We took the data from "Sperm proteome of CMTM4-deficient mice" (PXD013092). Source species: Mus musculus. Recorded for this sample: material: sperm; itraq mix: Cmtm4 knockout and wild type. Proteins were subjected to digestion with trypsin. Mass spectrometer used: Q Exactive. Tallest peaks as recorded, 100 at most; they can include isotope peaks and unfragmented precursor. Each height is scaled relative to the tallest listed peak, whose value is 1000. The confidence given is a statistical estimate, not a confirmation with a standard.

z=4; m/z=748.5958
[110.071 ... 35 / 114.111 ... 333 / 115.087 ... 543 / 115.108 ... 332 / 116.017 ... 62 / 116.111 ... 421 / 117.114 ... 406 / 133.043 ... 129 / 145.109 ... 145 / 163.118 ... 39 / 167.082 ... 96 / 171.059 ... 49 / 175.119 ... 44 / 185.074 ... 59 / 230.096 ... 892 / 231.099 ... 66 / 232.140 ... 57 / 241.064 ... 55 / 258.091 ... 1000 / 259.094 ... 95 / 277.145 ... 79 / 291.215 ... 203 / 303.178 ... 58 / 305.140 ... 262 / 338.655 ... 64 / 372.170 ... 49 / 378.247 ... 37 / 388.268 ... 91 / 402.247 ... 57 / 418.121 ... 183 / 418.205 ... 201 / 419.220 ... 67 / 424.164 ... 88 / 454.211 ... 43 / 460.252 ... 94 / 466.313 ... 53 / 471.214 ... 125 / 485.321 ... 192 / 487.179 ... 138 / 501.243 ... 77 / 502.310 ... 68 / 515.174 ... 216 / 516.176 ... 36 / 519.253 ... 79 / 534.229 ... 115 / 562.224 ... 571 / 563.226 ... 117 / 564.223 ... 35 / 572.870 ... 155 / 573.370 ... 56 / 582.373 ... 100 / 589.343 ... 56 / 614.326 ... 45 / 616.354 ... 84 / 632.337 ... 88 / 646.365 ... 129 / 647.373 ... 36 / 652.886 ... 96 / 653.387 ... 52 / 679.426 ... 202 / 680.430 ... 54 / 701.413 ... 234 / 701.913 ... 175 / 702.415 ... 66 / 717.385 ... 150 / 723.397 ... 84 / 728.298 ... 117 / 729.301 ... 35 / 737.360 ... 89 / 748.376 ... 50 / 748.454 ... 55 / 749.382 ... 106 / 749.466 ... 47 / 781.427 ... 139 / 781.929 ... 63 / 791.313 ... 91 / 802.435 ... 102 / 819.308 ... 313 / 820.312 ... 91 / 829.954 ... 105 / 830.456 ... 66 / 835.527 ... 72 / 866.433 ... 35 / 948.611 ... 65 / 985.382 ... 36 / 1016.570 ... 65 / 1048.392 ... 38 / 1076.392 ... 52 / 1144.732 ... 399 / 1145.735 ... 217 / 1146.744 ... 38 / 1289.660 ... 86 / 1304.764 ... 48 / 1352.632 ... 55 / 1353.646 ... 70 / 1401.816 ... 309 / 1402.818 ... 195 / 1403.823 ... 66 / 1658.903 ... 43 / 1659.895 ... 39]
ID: [+144.1021]-C[+57.0215]PC[+57.0215]PC[+57.0215]PC[+57.0215]PC[+57.0215]PC[+57.0215]PC[+57.0215]PVIRPPPPK[+144.1021]
Estimated confidence: confident, 99%
PTMs: an iTRAQ 4-plex tag on the N-terminus, carbamidomethylation on C1, carbamidomethylation on C3, carbamidomethylation on C5, carbamidomethylation on C7, carbamidomethylation on C9, carbamidomethylation on C11, carbamidomethylation on C13 and an iTRAQ 4-plex tag on K22
Formula: C121[13C]6H203N35[15N]2O32S7
Precursor error: -1.4 ppm
Explained intensity: 57%
Bond coverage: 16 of 21
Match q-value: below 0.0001
Protein: Glyceraldehyde-3-phosphate dehydrogenase, testis-specific (Gapdhs, Q64467)
Position in protein: 21-42
Measured neutral mass: 2990.354 Da
Order not shown by the fragments: P2-C3, P4-C5, P6-C7, P8-C9, P14-V15
Interpreted peaks: 291.215 y1, 388.268 y2, 485.321 y3, 582.373 y4, 679.426 y5, 835.527 y6, 948.611 y7, 1144.732 y9, 572.870 y9(2+), 1304.764 y10, 652.886 y10(2+), 1401.816 y11, 701.413 y11(2+), 781.427 y12(2+), 1658.903 y13, 829.954 y13(2+), 305.140 b1, 562.224 b3, 819.308 b5, 1076.392 b7, 277.145 a1, 534.229 a3, 791.313 a5, 1048.392 a7, 418.121 internal C[+57.0215]PC[+57.0215], 454.211 internal PC[+57.0215]PV, 466.313 internal PVIR, 515.174 internal PC[+57.0215]PC[+57.0215], 723.397 internal PC[+57.0215]PVIR, 133.043 C(cam) immonium, 145.109 whole tag, 114.111 reporter ion, 115.108 reporter ion, 116.111 reporter ion, 117.114 reporter ion, 516.176 internal PC[+57.0215]PC[+57.0215] 13C, 563.226 b3 13C, 573.370 y9(2+) 13C, 653.387 y10(2+) 13C, 680.430 y5 13C, 701.913 y11(2+) 13C, 702.415 y11(2+) 13C2, 781.929 y12(2+) 13C, 820.312 b5 13C, 830.456 y13(2+) 13C, 1145.735 y9 13C, 1146.744 y9 13C2, 1402.818 y11 13C, 1403.823 y11 13C2, 1659.895 y13 13C